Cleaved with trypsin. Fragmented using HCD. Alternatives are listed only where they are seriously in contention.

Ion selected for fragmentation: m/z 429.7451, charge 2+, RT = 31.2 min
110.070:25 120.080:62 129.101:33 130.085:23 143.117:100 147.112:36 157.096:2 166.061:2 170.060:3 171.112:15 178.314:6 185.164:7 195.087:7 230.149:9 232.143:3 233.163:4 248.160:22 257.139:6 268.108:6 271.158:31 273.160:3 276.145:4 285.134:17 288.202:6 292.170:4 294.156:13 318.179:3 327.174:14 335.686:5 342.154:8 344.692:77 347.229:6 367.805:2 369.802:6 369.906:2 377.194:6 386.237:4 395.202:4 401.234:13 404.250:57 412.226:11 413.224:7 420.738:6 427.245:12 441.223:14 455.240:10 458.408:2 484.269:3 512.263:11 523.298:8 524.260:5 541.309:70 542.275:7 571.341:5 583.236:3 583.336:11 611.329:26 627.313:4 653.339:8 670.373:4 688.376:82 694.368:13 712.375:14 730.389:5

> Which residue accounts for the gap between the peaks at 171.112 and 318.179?
The observed gap, 147.067, agrees with the residue mass of phenylalanine (F), 147.068.

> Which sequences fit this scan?
GLFHGVTK [confident, 99%]

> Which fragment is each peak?
143.117 is a2, 688.376 is y6, 344.692 is y6^2+, 541.309 is y5, 120.080 is immonium F, 404.250 is y4, 147.112 is y1, 129.101 is y1-H2O, 271.158 is y5^2+, 611.329 is b6, 110.070 is immonium H, 130.085 is y1-NH3, 248.160 is y2, 285.134 is int. FH, 171.112 is b2, 712.375 is b7, 441.223 is int. FHGV, 401.234 is y7^2+, 694.368 is b7-H2O, 294.156 is int. HGV, 427.245 is a4, 512.263 is b5, 583.336 is a6, 455.240 is b4, 230.149 is y2-H2O, 342.154 is int. FHG, 523.298 is y5-H2O, 195.087 is int. HG, 420.738 is parent-H2O^2+, 257.139 is int. FH-CO, 347.229 is y3, 335.686 is y6-H2O^2+, 395.202 is int. HGVT, 386.237 is y4-H2O, 484.269 is a5, 318.179 is b3, 157.096 is int. GV